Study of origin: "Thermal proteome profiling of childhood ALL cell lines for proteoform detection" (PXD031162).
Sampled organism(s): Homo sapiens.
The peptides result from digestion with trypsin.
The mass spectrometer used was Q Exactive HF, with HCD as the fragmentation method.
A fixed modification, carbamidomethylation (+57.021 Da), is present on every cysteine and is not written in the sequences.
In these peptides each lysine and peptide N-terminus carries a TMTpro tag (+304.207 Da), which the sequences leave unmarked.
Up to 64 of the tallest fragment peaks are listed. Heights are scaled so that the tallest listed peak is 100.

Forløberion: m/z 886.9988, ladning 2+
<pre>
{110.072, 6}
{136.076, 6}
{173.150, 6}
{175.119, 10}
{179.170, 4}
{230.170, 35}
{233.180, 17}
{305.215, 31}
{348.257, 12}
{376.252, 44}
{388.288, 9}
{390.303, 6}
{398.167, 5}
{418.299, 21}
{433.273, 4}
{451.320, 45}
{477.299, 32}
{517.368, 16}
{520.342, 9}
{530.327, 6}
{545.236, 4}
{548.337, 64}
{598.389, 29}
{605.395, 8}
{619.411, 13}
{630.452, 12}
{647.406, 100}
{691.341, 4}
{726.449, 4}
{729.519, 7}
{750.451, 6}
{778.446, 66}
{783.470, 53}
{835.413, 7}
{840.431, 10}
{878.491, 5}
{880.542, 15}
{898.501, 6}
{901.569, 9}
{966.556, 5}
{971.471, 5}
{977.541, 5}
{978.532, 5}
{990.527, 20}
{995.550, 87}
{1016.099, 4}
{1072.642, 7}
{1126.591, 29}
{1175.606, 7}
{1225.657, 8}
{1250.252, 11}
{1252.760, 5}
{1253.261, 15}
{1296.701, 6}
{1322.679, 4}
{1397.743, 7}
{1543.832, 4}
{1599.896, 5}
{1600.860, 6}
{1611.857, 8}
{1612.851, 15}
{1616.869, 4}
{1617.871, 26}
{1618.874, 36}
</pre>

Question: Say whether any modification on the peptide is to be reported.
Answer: No.

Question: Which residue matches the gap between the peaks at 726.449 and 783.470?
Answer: That is a gap of 57.021, so it matches glycine (G) (residue mass 57.021).

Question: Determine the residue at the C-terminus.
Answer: K, that is, lysine.

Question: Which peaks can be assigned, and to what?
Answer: 451.320 y(1) +K | 598.389 y(2) +F | 726.449 y(3) +Q | 783.470 y(4) +G | 898.501 y(5) +D | 995.550 y(6) +P | 1126.591 y(7) +M | 1225.657 y(8) +V | 1296.701 y(9) +A | 1397.743 y(10) +T | 376.252 b(1) +A | 477.299 b(2) +T | 548.337 b(3) +A | 647.406 b(4) +V | 778.446 b(5) +M | 990.527 b(7) +PD | 1175.606 b(9) +GQ | 1322.679 b(10) +F | 977.541 y(6)-H2O | 530.327 b(3)-H2O | 348.257 a(1) | 520.342 a(3) | 619.411 a(4) | 750.451 a(5) | 878.491 precursor-NH3(2+) | 398.167 internal PDGQ | 545.236 internal PDGQF | 305.215 cleaved tag

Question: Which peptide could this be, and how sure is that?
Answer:
1. ATAVMPDGQFK (99%)

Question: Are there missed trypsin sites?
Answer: Zero missed sites.